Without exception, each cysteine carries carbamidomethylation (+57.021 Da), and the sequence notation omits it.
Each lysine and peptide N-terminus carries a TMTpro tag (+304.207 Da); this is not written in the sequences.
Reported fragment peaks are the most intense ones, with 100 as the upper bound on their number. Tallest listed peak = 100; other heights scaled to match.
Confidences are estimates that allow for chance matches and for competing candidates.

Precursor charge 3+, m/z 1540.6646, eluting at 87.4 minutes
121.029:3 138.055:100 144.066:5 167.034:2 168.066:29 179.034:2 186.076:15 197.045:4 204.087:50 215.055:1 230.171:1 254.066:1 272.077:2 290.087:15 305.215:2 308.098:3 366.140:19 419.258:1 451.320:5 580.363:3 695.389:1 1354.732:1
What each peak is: -
Best candidate: unknown

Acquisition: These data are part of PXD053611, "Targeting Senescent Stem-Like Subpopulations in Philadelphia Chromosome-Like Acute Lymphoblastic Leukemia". The sample was sourced from Mus musculus. Sample details: run type: fraction series; material: leukemia cells from xenograft; health: CRLF2-rearranged Ph-like B-cell acute lymphoblastic leukemia; treatment: ruxolitinib in vivo; extract: TiO2 phosphopeptide enrichment; mixed channels: ruxolitinib 0, 3, 7, 28, 56 days in two xenograft models; fraction: 5. Digestion was done with trypsin. Measured on Q Exactive HF (HCD).